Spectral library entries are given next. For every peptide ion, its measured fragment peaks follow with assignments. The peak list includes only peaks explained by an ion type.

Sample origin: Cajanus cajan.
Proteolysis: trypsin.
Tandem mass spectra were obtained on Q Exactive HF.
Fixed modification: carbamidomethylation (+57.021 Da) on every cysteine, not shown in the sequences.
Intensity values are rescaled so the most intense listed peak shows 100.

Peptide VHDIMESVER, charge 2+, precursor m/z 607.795
158.093 [1.87] [y1-NH3] 175.119 [15.41] [y1]
209.139 [14.01] [a2] 229.118 [1.89] [int(DI)]
237.135 [39.65] [b2] 253.093 [19.81] [int(HD)]
352.162 [20.31] [b3] 366.177 [3.38] [int(HDI)]
490.263 [12.65] [y4] 549.256 [3.22] [y9-H2O 2+]
558.261 [20.12] [y9 2+] 619.303 [10.99] [y5]
750.345 [26.27] [y6] 863.429 [43.85] [y7]
960.443 [1.95] [y8-H2O] 961.437 [2.73] [y8-NH3]
978.456 [100.00] [y8] 1115.516 [3.28] [y9]
Assignment confidence: high, 99%

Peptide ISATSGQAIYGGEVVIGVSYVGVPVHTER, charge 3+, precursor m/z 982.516
136.076 [11.55] [imm Y] 175.119 [9.49] [y1]
183.113 [10.03] [b2-H2O] 244.092 [3.75] [int(GGE)]
254.150 [9.80] [b3-H2O] 257.124 [3.88] [int(GQA)]
272.160 [2.93] [b3] 273.119 [3.76] [int(SGQ)]
344.157 [4.38] [int(SGQA)] 369.698 [4.69] [y6 2+]
405.210 [4.86] [y3] 407.156 [5.75] [int(YGGE)]
442.230 [12.05] [b5-H2O] 542.268 [12.63] [y4]
698.346 [4.04] [b8-H2O] 716.356 [13.55] [b8]
738.389 [100.00] [y6] 829.440 [11.36] [b9]
837.457 [4.96] [y7] 894.478 [75.54] [y8]
993.548 [38.92] [y9] 1059.054 [3.50] [y20 2+]
1156.613 [28.12] [y10] 1235.591 [13.38] [b13]
1243.642 [63.13] [y11] 1334.650 [3.63] [b14]
1342.712 [10.66] [y12] 1399.732 [67.19] [y13]
1433.725 [5.45] [b15] 1512.818 [37.55] [y14]
1611.878 [17.10] [y15] 1710.951 [3.68] [y16]
Assignment confidence: high, 99%

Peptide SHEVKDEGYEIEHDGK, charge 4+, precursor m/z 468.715
130.086 [12.86] [y1-NH3] 136.076 [89.84] [imm Y]
147.113 [13.01] [y1] 197.103 [18.89] [a2]
204.134 [31.48] [y2] 225.098 [100.00] [b2]
228.613 [10.42] [y4 2+] 301.151 [13.49] [y3-H2O]
302.098 [6.47] [int(DEG)] 319.160 [25.72] [y3]
336.129 [6.64] [b3-H2O] 348.669 [11.90] [b6 2+]
350.135 [6.35] [int(EGY)] 354.140 [54.65] [b3]
364.125 [6.16] [int(EHD-H2O)] 382.135 [11.13] [int(EHD)]
453.206 [23.95] [b4] 456.220 [36.56] [y4]
509.235 [17.83] [int(EIEH)] 567.252 [25.62] [y5-H2O]
585.263 [31.37] [y5] 698.348 [28.26] [y6]
809.373 [12.07] [y7-H2O] 827.389 [14.69] [y7]
Assignment confidence: high, 99%

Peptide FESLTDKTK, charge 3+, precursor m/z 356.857
130.086 [38.29] [y1-NH3] 147.113 [32.61] [y1]
230.150 [24.84] [y2-H2O] 248.160 [34.78] [y2]
249.124 [58.91] [a2] 277.118 [25.16] [b2]
327.166 [15.88] [int(TDK-H2O)] 345.177 [23.76] [int(TDK)]
346.139 [4.84] [b3-H2O] 364.151 [5.70] [b3]
376.255 [36.03] [y3] 446.224 [16.60] [int(TDKT)]
452.242 [5.08] [y8-H2O 2+] 473.272 [4.80] [y4-H2O]
491.283 [36.01] [y4] 574.319 [17.87] [y5-H2O]
592.330 [100.00] [y5] 705.416 [16.64] [y6]
792.447 [5.96] [y7]
Assignment confidence: high, 99%

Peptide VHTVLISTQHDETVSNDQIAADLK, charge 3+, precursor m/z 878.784
147.113 [6.37] [y1] 173.128 [4.42] [int(TV-CO)]
201.123 [4.82] [int(TV)] 202.083 [3.62] [int(SN)]
209.140 [21.14] [a2] 237.135 [100.00] [b2]
239.114 [12.57] [int(HT)] 253.093 [3.77] [int(HD)]
258.108 [3.79] [int(AAD)] 260.196 [30.44] [y2]
314.208 [12.34] [int(TVL)] 320.172 [19.84] [b3-H2O]
338.182 [24.80] [b3] 371.192 [3.96] [int(IAAD)]
375.224 [13.35] [y3] 419.240 [11.47] [b4-H2O]
446.262 [12.62] [y4] 517.299 [23.27] [y5]
550.336 [6.35] [b5] 630.383 [6.29] [y6]
722.366 [4.87] [b13-H2O 2+] 758.441 [6.35] [y7]
1074.543 [33.72] [y10] 1173.608 [6.67] [y11]
1199.608 [6.57] [y22 2+] 1274.661 [13.70] [y12]
1403.704 [4.85] [y13] 1518.729 [15.56] [y14]
1655.790 [7.30] [y15]
Assignment confidence: high, 99%